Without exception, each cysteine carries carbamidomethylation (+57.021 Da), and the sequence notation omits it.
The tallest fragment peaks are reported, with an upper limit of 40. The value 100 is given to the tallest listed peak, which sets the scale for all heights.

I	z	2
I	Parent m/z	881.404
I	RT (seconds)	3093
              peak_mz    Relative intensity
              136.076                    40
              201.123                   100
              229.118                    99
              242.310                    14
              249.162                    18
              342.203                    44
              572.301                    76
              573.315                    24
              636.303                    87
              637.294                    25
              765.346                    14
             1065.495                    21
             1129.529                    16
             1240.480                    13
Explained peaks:
ion	m/z
y6	636.303
y7	765.346
b2	229.118
b3	342.203
y6-CH4SO	572.301
a2	201.123
immonium Y	136.076
Assignment: DILYQSNYEPGSTM[+15.9949]K
Confidence: fairly high, 90%
PTMs: oxidation on M14; Bonds covered: 4 of 14; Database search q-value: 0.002; Source protein: Penicillin-binding protein 2x (pbpX, P14677); Protein positions: 326-340; Taxon: Streptococcus pneumoniae; Residues whose order the peaks leave open: D1-I2, Y4-Y8, P10-K15

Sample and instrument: The sample is from Streptococcus pneumoniae TIGR4. Sample details: strain: TIGR4; material: purified 70S ribosome; extract: in-gel trypsin digest, three gel slices. The protein sample was treated with trypsin for digestion. Recorded on Q Exactive HF.